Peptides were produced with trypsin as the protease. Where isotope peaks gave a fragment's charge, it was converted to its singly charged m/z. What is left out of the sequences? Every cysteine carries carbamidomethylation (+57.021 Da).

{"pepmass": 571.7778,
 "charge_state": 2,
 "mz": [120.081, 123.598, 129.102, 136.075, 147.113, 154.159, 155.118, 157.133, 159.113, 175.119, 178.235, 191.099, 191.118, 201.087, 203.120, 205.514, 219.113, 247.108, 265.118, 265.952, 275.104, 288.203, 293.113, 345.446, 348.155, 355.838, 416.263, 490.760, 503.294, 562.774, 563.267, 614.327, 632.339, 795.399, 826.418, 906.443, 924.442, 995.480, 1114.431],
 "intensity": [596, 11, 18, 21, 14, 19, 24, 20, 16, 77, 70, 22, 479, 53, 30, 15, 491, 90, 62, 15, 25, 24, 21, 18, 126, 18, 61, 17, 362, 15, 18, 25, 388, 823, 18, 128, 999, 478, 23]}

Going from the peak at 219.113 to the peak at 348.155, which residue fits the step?
Here the gap is 129.042, a match for glutamate (E) with its residue mass of 129.043.

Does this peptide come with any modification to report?
The answer is no.

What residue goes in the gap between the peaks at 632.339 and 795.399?
Observed 163.060, residue mass 163.063, matched to tyrosine (Y).

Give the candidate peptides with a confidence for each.
FAEYESQLR, probability 0.99

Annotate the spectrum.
{"y7": 924.44, "y6": 795.40, "immonium F": 120.08, "b2": 219.11, "a2": 191.12, "y8": 995.48, "y5": 632.34, "y4": 503.29, "b3": 348.16, "y1": 175.12, "int(EY-CO)": 265.12, "y3": 416.26, "int(AE)": 201.09, "y5-H2O": 614.33, "int(EY-H2O)": 275.10, "y2": 288.20, "int(EY)": 293.11, "immonium Y": 136.08, "parent-NH3²⁺": 563.27, "parent-H2O²⁺": 562.77}

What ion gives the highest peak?
m/z 924.442 = y7; the last 7 residues (EYESQLR), charge 1+.

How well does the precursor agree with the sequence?
m/z calculated: 571.7775. Resulting error: +0.6 ppm.

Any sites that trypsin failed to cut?
Missed cleavages: none.